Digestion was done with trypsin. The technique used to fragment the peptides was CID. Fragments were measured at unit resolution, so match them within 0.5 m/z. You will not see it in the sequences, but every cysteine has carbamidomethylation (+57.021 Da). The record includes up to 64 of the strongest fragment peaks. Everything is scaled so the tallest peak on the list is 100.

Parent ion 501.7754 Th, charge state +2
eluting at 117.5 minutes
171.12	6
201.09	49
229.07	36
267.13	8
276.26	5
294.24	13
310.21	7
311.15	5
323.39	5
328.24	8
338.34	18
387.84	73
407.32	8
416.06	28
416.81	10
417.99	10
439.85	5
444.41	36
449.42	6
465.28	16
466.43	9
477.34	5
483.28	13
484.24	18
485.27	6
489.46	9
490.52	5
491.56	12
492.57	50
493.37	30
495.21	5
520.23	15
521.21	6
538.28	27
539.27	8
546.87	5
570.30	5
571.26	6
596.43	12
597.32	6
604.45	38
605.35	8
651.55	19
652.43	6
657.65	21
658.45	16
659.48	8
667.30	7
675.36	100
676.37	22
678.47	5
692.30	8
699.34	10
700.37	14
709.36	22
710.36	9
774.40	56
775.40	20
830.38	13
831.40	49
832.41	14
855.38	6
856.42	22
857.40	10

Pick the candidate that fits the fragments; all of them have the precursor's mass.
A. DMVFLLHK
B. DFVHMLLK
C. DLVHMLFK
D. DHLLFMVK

The answer is C, DLVHMLFK. Matched fragment ions of the b and y series: 4 for A, 2 for B, 14 for C and 2 for D.

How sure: 99%
Fragment matches:
294.24: y2
407.32: y3
538.28: y4
675.36: y5
338.34: y5 2+
774.40: y6
387.84: y6 2+
444.41: y7 2+
229.07: b2
328.24: b3
465.28: b4
709.36: b6
856.42: b7
520.23: y4-H2O
310.21: b3-H2O
201.09: a2
492.57: precursor-H2O 2+
539.27: y4 isotope
676.37: y5 isotope
710.36: b6 isotope
775.40: y6 isotope
857.40: b7 isotope